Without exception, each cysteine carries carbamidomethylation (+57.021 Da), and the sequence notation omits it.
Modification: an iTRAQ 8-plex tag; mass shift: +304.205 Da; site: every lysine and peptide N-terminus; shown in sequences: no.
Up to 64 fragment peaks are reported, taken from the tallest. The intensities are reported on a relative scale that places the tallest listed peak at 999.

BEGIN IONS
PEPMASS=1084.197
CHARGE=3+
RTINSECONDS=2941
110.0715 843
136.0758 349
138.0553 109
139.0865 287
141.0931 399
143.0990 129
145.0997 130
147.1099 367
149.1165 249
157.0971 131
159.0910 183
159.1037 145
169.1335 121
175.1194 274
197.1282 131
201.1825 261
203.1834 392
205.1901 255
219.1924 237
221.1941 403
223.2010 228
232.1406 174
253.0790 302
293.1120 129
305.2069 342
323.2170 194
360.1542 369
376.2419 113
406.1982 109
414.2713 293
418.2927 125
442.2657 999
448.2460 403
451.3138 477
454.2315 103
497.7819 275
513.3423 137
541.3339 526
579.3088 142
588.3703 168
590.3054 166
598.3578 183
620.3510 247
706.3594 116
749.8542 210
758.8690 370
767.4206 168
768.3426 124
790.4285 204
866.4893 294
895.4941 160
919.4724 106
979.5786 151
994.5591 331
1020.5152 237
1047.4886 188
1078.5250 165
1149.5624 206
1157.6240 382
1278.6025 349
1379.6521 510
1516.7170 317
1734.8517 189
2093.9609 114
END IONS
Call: HVGPEAVYPFDFAHTEETESIMQVGR
Assignment confidence: confident
Alternative assignments: none found
Modifications: only the fixed ones
Share of listed intensity explained: 56%
Backbone bonds with an ion: 16 of 25
Taxon: Penaeus vannamei
Measured neutral mass: 3249.569 Da
Assignments: 110.0715 [immonium H], 136.0758 [immonium Y], 157.0971 [internal VG], 175.1194 [y1], 232.1406 [y2], 360.1542 [internal PFD], 414.2713 [a1], 442.2657 [b1], 448.2460 [b6(2+)], 497.7819 [b7(2+)], 513.3423 [a2], 541.3339 [b2], 579.3088 [b8(2+)], 590.3054 [y5], 598.3578 [b3], 749.8542 [y13-18(2+)], 758.8690 [y13(2+)], 790.4285 [y7], 895.4941 [b6], 919.4724 [y8], 994.5591 [b7], 1020.5152 [y9], 1047.4886 [y18(2+)], 1078.5250 [precursor-17(3+)], 1149.5624 [y10], 1157.6240 [b8], 1278.6025 [y11], 1379.6521 [y12], 1516.7170 [y13], 1734.8517 [b13], 2093.9609 [y18]

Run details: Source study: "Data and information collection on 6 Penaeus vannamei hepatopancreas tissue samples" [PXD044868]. This one is from Penaeus vannamei. Experimental condition: material: hepatopancreas; treatment: white spot syndrome virus infection; time: 12 h post infection. Cleaved with trypsin. The instrument was Q Exactive HF.